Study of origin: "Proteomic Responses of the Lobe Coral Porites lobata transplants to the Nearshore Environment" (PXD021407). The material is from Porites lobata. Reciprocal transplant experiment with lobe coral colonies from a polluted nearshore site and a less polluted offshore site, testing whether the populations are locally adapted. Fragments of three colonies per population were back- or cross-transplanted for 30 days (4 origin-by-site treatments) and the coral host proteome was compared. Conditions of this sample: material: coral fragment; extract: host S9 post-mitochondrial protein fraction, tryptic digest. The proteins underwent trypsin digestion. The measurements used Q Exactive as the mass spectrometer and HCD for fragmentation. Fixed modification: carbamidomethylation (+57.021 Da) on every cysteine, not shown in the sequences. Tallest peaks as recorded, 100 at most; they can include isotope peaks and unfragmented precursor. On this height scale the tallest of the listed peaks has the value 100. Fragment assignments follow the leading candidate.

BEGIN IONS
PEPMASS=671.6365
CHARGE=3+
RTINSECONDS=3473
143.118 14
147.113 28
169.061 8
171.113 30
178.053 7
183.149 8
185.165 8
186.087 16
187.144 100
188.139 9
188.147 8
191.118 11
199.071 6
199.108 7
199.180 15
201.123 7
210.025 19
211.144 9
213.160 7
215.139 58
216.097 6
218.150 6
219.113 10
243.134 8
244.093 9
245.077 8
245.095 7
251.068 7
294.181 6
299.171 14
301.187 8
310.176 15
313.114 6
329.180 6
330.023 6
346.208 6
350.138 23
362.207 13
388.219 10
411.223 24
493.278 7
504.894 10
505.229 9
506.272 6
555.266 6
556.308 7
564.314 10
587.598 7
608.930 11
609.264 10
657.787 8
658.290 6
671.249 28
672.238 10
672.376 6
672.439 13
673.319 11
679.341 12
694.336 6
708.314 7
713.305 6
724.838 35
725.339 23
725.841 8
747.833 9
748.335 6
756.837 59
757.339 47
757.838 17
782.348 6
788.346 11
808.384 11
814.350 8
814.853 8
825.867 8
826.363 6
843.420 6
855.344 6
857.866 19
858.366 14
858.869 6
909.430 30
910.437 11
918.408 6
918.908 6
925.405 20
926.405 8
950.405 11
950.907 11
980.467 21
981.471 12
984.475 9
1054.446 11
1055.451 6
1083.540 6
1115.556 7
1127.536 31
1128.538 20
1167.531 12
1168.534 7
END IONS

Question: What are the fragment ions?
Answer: 143.12 [a2], 147.11 [y1], 171.11 [b2], 299.17 [b3], 310.18 [y2], 411.22 [y3], 657.79 [y10²⁺], 658.29 [y10²⁺ iso1], 673.32 [y5], 708.31 [y11²⁺], 724.84 [y12-CH4SO²⁺], 725.34 [y12-CH4SO²⁺ iso1], 725.84 [y12-CH4SO²⁺ iso2], 747.83 [y12-H2O²⁺], 748.34 [y12-H2O²⁺ iso1], 756.84 [y12²⁺], 757.34 [y12²⁺ iso1], 757.84 [y12²⁺ iso2], 782.35 [y13-CH4SO²⁺], 788.35 [y6], 814.35 [y13²⁺], 814.85 [y13²⁺ iso1], 825.87 [y14-CH4SO²⁺], 826.36 [y14-CH4SO²⁺ iso1], 857.87 [y14²⁺], 858.37 [y14²⁺ iso1], 858.87 [y14²⁺ iso2], 918.41 [y16-CH4SO²⁺], 918.91 [y16-CH4SO²⁺ iso1], 925.41 [y7], 926.41 [y7 iso1], 950.41 [y16²⁺], 950.91 [y16²⁺ iso1], 1054.45 [y8], 1055.45 [y8 iso1], 1167.53 [y9], 1168.53 [y9 iso1]

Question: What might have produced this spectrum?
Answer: LGQSDPTM[+15.9949]LEHDFDTYK
Assignment confidence: 99%

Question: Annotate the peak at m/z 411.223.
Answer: What appears at m/z 411.223 is y3, namely the last 3 residues (TYK), charge 1+.

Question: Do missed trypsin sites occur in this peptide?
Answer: None.

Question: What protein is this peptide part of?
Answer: Transketolase (PLOB_00019217, A0ABN8REJ6), residues 190 to 206; it is shared, with other genes numbering 1.